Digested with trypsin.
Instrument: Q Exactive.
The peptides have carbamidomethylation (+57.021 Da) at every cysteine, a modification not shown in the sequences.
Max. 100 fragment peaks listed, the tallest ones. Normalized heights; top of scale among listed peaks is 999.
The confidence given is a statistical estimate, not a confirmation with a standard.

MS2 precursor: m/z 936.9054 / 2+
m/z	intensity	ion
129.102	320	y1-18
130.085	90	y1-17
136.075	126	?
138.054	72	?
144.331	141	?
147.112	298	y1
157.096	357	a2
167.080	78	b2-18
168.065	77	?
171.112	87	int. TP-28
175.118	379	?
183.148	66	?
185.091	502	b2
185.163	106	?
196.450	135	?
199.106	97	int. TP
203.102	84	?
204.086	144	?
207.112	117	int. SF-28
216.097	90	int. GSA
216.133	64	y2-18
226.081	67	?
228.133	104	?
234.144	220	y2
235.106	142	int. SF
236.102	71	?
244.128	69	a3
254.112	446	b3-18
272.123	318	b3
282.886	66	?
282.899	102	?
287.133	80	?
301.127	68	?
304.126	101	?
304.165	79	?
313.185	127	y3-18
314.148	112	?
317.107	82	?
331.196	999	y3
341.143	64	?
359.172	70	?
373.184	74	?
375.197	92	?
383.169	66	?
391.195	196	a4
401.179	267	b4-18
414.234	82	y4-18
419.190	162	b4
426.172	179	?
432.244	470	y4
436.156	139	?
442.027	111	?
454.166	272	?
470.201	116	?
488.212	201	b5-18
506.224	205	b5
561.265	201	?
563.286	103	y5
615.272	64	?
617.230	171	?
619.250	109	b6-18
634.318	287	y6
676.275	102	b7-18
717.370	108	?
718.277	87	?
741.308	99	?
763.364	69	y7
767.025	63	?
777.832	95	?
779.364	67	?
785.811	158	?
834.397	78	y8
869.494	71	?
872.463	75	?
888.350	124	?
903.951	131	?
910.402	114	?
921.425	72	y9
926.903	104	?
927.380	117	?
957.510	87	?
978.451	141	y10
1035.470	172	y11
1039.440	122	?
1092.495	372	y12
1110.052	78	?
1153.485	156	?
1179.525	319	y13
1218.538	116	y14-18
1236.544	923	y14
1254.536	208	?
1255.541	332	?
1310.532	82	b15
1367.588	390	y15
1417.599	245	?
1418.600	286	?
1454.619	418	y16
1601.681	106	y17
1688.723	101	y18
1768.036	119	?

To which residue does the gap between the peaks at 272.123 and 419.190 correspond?
Delta = 147.067; match: phenylalanine (F) (residue mass 147.068).

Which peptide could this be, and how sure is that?
1. SPSFSMGSGGGSAEAMTPSK 0.99

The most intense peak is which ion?
The signal at m/z 331.196 corresponds to y3, namely the last 3 residues (PSK), charge 1+.

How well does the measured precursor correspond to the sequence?
The theoretical m/z is 936.9088, which gives an error of -3.6 ppm.